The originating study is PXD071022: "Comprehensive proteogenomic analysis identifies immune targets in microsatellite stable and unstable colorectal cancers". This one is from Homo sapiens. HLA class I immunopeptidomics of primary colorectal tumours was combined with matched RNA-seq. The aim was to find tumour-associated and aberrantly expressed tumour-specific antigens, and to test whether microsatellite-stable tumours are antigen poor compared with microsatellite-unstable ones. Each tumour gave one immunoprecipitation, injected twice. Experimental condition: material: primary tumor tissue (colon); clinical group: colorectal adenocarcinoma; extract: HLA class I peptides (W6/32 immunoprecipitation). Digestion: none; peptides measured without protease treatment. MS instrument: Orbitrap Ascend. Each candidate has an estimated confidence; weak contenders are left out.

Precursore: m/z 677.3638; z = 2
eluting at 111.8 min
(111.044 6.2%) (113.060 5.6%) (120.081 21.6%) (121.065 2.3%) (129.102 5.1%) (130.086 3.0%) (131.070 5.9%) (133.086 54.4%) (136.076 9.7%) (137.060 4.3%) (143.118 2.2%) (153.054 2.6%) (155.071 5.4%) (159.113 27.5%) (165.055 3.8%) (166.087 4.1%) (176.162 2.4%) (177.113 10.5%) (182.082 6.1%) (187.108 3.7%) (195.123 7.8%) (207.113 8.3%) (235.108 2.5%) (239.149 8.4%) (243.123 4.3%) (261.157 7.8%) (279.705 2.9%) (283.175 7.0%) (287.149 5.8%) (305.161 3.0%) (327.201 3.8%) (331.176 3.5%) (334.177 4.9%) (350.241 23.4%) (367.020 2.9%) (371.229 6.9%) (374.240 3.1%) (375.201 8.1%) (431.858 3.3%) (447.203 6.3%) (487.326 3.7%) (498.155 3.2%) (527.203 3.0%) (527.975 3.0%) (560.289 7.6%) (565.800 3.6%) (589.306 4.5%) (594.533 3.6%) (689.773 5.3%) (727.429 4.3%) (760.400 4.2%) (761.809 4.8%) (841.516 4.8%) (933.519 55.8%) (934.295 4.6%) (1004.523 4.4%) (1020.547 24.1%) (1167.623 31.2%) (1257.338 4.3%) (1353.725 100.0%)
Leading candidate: SVFSPYWLINK [99%]
Elemental formula: C67H96N14O16 | Measured neutral mass: 1352.713 Da
Peak labels: parent (1353.725) | y7 (933.519) | y9 (1167.623) | a2 (159.113) | y8 (1020.547) | immonium F (120.081) | immonium Y (136.076) | y2 (261.157) | internal-PYWL (560.289) | internal-PYW (447.203) | y1-H2O (129.102) | b3 (334.177) | b2 (187.108) | y4 (487.326) | y3 (374.240) | y1-NH3 (130.086)